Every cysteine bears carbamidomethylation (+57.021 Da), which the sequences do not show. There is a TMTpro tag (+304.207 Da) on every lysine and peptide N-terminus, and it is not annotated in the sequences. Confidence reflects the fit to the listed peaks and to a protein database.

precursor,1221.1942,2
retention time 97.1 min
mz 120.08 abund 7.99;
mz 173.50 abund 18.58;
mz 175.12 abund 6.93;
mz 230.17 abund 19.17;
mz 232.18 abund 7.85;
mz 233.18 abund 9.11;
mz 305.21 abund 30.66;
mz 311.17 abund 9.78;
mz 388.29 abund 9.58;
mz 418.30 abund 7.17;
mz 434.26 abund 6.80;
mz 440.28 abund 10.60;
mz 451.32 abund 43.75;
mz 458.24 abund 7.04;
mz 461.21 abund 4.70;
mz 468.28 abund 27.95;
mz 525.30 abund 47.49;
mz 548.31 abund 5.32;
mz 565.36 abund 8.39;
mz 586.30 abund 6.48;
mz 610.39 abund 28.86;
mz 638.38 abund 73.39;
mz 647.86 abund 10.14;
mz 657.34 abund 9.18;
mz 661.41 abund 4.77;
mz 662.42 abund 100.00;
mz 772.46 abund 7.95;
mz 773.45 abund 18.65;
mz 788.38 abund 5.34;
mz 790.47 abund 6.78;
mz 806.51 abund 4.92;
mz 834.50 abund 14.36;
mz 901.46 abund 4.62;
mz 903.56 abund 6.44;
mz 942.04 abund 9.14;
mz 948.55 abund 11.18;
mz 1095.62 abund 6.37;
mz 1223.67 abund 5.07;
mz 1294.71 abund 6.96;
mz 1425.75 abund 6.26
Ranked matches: {"YGLPVNFQAMLLQPNK": 0.99}
Modified residues: only the fixed ones
Chemical formula: C101[13C]14H183N23[15N]4O28S
Monoisotopic mass: 2440.3798 Da
Matched intensity: 80%
Bond coverage: 14 of 15
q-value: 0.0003
Neutral mass: 2440.374 Da
Stretches of unproven order: P4-V5
Interpreted peaks: [(451.32, "y1"), (565.36, "y2"), (662.42, "y3"), (790.47, "y4"), (903.56, "y5"), (468.28, "b1"), (525.30, "b2"), (638.38, "b3"), (834.50, "b5"), (948.55, "b6"), (1095.62, "b7"), (1223.67, "b8"), (1294.71, "b9"), (1425.75, "b10"), (772.46, "y4-H2O"), (773.45, "y4-NH3"), (440.28, "a1"), (610.39, "a3"), (806.51, "a5"), (311.17, "internal-PVN"), (458.24, "internal-PVNF"), (461.21, "internal-NFQA"), (586.30, "internal-PVNFQ"), (657.34, "internal-PVNFQA"), (120.08, "Imm-F"), (305.21, "tag ion")]

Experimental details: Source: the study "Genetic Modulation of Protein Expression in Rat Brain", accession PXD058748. The sample analysed here came from Rattus norvegicus. The sample: material: whole brain. The protease here was trypsin. Spectra were acquired by HCD fragmentation; the instrument was Orbitrap Fusion.